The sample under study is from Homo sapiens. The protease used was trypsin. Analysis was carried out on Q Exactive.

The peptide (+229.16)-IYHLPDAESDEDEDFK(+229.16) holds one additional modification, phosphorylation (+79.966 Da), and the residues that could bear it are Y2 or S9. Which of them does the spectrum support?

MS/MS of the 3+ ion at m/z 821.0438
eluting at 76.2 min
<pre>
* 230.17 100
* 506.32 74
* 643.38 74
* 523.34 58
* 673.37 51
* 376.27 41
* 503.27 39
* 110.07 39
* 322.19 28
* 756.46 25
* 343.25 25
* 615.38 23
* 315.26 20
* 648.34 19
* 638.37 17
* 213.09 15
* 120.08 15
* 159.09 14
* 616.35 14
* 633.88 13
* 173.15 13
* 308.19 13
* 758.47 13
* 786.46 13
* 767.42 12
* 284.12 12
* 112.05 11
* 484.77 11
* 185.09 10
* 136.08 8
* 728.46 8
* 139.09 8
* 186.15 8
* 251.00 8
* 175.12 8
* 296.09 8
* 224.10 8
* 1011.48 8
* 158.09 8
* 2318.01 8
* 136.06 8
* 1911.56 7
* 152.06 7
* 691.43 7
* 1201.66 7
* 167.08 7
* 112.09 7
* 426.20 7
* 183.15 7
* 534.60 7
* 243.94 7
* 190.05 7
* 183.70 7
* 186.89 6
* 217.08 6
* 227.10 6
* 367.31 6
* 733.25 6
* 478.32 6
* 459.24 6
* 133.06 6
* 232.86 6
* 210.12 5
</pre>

S9 is the modified position, so the peptide reads (+229.16)-IYHLPDAES(+79.97)DEDEDFK(+229.16). Placement on S9 fits b3(2+) at 322.19, b3 at 643.38 and b4 at 756.46; placement on Y2 does not.

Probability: 0.99
Peak assignments: 110.07 = immonium H | 120.08 = immonium F | 136.08 = immonium Y | 185.09 = PD-28 internal | 213.09 = PD internal | 230.17 = whole tag | 284.12 = PDA internal | 315.26 = a1 | 322.19 = b3(2+) | 343.25 = b1 | 376.27 = y1 | 478.32 = a2 | 484.77 = b6(2+) | 506.32 = b2 | 523.34 = y2 | 615.38 = a3 | 638.37 = y3 | 643.38 = b3 | 728.46 = a4 | 756.46 = b4 | 767.42 = y4 | 1011.48 = y6